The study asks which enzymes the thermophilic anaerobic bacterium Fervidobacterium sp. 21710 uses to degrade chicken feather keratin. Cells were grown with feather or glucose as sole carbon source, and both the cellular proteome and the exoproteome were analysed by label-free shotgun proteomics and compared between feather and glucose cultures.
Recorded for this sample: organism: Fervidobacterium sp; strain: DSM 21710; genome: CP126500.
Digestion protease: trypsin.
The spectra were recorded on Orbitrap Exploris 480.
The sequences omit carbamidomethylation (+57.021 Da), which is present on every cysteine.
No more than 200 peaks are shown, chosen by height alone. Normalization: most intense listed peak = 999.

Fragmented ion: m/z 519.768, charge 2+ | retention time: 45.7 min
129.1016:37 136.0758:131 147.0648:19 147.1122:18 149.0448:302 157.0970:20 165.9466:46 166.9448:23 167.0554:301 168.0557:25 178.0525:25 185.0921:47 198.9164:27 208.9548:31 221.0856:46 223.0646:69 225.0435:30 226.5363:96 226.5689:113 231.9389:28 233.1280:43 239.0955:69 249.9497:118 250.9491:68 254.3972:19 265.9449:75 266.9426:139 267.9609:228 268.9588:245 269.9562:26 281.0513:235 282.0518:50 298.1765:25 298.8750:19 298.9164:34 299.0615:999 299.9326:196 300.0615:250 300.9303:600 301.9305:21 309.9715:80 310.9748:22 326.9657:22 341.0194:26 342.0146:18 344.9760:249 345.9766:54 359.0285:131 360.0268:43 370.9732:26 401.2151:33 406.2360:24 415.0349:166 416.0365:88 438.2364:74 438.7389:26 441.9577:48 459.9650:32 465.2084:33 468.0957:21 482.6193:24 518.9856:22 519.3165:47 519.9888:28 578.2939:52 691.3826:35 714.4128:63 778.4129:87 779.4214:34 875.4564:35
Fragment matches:
mz,ion
147.1122,y1 +K
465.2084,y4 +GM[Oxidation]N
578.2939,y5 +L
691.3826,y6 +L
778.4129,y7 +S
875.4564,y8 +P
438.2364,y8 2+
129.1016,y1-H2O
401.2151,y4-CH4SO
714.4128,y7-CH4SO
406.2360,y8-CH4SO 2+
233.1280,a2
136.0758,imm. Y
438.7389,y8 2+ 13C
779.4214,y7 13C
Suggested sequence: YPSLLGM[Oxidation]NK
Estimated confidence: possible
Close rivals: YPSILGM[Oxidation]NK, possible
Measured neutral mass: 1037.521 Da